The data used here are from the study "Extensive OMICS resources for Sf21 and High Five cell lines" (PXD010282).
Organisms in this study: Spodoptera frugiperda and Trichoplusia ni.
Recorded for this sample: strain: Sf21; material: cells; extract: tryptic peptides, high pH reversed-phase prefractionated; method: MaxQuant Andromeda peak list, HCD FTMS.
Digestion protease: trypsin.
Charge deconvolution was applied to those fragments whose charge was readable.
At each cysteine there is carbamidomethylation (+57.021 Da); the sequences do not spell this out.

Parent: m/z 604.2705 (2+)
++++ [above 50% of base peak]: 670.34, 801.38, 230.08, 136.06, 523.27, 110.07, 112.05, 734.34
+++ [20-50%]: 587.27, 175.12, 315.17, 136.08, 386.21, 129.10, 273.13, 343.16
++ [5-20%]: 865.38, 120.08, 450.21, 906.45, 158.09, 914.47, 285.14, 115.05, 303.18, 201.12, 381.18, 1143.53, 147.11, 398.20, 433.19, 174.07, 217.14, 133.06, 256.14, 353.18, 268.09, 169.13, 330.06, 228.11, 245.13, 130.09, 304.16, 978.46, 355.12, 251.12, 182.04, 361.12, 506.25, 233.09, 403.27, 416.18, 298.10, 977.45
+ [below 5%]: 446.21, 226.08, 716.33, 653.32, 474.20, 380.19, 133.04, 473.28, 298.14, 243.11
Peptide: GGDLMFHM[Oxidation]QR (0.99)
Share of listed intensity explained: 61%
Bonds covered: 8 of 9
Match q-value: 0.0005
Marked peaks: 110.07 -> imm(H); 115.05 -> b2; 120.08 -> imm(F); 158.09 -> y1-NH3; 175.12 -> y1; 230.08 -> b3; 303.18 -> y2; 315.17 -> a4; 343.16 -> b4; 386.21 -> y3-CH4SO; 416.18 -> internal-MFH; 433.19 -> y6^2; 446.21 -> a5; 450.21 -> y3; 474.20 -> b5; 523.27 -> y4-CH4SO; 587.27 -> y4; 670.34 -> y5-CH4SO; 734.34 -> y5; 801.38 -> y6-CH4SO; 865.38 -> y6; 914.47 -> y7-CH4SO; 978.46 -> y7